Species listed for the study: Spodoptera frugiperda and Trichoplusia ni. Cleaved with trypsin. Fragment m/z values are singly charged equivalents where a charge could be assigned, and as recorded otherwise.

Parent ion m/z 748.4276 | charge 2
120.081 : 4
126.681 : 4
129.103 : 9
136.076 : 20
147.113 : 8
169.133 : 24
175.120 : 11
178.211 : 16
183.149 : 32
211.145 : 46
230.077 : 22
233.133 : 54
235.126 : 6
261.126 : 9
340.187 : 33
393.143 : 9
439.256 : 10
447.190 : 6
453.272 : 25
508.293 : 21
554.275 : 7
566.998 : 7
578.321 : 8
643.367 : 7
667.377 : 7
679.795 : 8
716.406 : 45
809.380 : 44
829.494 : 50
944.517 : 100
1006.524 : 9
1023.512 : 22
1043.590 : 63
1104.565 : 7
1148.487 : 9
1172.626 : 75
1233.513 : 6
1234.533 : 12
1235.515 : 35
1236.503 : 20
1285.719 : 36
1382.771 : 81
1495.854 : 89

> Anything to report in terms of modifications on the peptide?
Modifications to report: none.

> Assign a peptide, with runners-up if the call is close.
- LPLEVDIGEINKR (near certain, 99%)

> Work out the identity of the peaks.
944.517	y8
1495.854	prec
1382.771	y12
1172.626	y10
1043.590	y9
829.494	y7
211.145	b2
716.406	y6
1285.719	y11
340.187	internal PLE
183.149	a2
453.272	b4
175.120	y1
439.256	internal PLEV
643.367	y11^2
667.377	b6

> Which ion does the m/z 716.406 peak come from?
m/z 716.406: y6, the last 6 residues (GEINKR), charge 1+.

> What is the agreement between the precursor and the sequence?
Calculation gives m/z 748.4276, hence an error of 0.0 ppm.